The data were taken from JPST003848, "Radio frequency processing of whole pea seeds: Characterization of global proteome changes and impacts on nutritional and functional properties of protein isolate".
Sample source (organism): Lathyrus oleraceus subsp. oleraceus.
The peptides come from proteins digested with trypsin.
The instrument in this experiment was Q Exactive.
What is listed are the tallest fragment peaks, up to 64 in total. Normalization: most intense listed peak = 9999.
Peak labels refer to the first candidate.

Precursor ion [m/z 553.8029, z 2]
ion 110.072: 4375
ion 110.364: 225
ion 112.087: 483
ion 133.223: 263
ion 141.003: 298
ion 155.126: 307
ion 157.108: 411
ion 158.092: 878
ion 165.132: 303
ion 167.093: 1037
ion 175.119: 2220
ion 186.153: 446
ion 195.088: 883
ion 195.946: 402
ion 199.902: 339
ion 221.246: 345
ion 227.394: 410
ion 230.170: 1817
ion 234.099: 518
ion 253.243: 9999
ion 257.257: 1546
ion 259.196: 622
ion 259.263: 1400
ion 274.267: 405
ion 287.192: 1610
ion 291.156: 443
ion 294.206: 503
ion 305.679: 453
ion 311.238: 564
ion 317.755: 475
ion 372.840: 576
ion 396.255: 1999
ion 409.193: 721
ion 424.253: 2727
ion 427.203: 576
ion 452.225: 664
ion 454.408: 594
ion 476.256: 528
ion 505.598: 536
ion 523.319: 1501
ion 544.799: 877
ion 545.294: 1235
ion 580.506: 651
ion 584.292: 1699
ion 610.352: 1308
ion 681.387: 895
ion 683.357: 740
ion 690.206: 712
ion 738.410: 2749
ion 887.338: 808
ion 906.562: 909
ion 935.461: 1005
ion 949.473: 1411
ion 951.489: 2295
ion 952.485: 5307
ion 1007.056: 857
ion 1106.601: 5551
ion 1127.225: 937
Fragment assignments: 110.072 H immonium; 112.087 R-NH3 immonium; 157.108 y1-H2O; 158.092 y1-NH3; 175.119 y1; 230.170 cleaved tag; 259.196 a1; 287.192 b1; 305.679 b4^2+; 396.255 a2; 409.193 y4-NH3; 424.253 b2; 523.319 b3; 544.799 precursor-H2O^2+; 545.294 precursor-NH3^2+; 584.292 y6; 610.352 b4; 681.387 b5; 683.357 y7; 738.410 b6; 1106.601 precursor
Possible identities:
1) [TMT6plex]-GHVSAGHGR: confident
Elemental formula: C43[13C]4H76N17[15N]O13
Calculated monoisotopic mass: 1105.5944 Da
Precursor error: -2.8 ppm
Precursor neutral mass: 1105.591 Da